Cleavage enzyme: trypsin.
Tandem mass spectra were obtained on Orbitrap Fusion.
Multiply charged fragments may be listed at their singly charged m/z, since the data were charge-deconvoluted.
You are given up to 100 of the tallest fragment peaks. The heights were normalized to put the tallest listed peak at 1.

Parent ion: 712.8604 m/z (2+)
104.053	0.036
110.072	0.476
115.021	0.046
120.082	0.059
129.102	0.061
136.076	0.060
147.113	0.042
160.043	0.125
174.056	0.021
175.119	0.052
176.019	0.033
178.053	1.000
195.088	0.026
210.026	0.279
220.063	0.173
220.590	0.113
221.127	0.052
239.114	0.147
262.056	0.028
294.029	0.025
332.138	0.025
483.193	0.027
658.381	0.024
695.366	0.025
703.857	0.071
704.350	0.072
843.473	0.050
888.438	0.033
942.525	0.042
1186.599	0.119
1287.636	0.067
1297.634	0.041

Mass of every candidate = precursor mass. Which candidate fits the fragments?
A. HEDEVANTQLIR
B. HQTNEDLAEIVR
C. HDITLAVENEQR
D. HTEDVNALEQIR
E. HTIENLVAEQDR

Which one? D, HTEDVNALEQIR.

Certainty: firm, 99%
Fragment matches: {"110.072": "imm H", "175.119": "y1", "239.114": "b2", "483.193": "b4", "658.381": "y5", "703.857": "precursor-H2O++", "704.350": "precursor-NH3++", "843.473": "y7", "942.525": "y8", "1186.599": "y10", "1287.636": "y11"}